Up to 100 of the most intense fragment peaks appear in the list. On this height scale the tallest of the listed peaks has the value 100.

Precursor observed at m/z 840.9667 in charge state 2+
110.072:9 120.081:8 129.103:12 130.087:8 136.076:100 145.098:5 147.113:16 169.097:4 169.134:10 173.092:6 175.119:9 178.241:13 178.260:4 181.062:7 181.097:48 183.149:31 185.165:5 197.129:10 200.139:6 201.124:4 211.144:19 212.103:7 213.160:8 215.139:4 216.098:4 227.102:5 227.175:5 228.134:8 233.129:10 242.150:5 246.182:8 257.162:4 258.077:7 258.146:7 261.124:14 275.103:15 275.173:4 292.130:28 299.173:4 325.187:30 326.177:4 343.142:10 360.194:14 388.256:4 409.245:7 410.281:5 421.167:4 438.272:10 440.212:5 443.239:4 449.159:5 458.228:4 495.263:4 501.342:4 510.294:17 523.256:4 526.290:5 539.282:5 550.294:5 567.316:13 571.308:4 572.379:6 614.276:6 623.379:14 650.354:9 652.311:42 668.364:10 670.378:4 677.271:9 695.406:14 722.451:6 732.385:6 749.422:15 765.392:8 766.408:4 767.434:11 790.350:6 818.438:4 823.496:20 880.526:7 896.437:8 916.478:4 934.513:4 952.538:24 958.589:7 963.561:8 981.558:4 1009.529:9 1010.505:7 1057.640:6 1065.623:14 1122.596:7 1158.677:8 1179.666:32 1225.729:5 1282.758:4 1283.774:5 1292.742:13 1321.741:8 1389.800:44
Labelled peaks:
147.113	y1 +K
246.182	y2 +V
409.245	y3 +Y
510.294	y4 +T
623.379	y5 +I
722.451	y6 +V
823.496	y7 +T
952.538	y8 +E
1065.623	y9 +L
1179.666	y10 +N
1292.742	y11 +L
1389.800	y12 +P
695.406	y12++
292.130	b2 +YQ
129.103	y1-H2O
130.087	y1-NH3
275.103	b2-NH3
325.187	internal PLN
438.272	internal PLNL
458.228	internal NLET
567.316	internal PLNLE
668.364	internal PLNLET
136.076	imm(Y)
First choice: YQPLNLETVITYVK
Certainty: 99%
PTMs: none
Elemental formula: C79H125N17O23
Theoretical neutral mass: 1679.9134 Da
Precursor error: +3.2 ppm
Backbone bonds with an ion: 12 of 13
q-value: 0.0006
Protein: S-methyl-5-thioribose kinase (mtnK, A0A1J5JLA0)
Precursor neutral mass: 1679.919 Da
Order taken from the database: Y1-Q2

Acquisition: The sample under study is from Moorella thermoacetica ATCC 39073. Sample details: strain: ATCC 39073. Proteins were subjected to digestion with trypsin. Measured on Orbitrap Fusion Lumos (HCD).